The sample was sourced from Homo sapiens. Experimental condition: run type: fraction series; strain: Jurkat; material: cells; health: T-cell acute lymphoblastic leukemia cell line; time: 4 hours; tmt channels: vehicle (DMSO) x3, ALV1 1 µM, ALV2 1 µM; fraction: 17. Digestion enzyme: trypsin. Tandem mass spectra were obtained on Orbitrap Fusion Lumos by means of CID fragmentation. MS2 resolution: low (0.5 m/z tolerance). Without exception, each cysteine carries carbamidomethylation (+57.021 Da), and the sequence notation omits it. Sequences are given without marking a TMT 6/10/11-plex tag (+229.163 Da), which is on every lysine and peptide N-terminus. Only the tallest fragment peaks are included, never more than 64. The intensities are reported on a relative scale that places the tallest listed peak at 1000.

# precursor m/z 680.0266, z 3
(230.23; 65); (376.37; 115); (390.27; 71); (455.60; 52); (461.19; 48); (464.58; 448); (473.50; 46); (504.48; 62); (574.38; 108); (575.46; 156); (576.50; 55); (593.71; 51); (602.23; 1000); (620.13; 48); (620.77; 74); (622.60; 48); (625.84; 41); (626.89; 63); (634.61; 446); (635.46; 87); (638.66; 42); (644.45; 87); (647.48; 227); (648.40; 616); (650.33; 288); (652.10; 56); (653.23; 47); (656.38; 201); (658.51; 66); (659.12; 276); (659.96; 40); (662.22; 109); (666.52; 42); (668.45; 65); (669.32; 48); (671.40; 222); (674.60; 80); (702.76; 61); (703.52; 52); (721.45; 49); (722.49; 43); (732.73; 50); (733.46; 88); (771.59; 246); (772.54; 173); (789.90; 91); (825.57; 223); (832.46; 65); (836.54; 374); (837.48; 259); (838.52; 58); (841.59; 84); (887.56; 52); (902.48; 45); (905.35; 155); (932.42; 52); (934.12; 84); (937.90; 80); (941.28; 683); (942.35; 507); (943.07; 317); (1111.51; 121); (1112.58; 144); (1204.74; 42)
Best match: CALFDCDRPVAQK (99%)
PTMs: only the fixed ones; Cleavages seen: 11 of 12; Protein's organism: Homo sapiens; Neutral mass: 2037.058 Da; Specificity: one end was not made by the enzyme; Stretches of unproven order: C6-D7
What each peak is: {"376.37": "y1", "504.48": "y2", "575.46": "y3", "674.60": "y4", "771.59": "y5", "464.58": "y6(2+)", "602.23": "y8(2+)", "789.90": "y11(2+)", "390.27": "b1", "461.19": "b2", "574.38": "b3", "721.45": "b4", "836.54": "b5", "1111.51": "b7", "634.61": "b8(2+)", "576.50": "y3 13C", "837.48": "b5 13C"}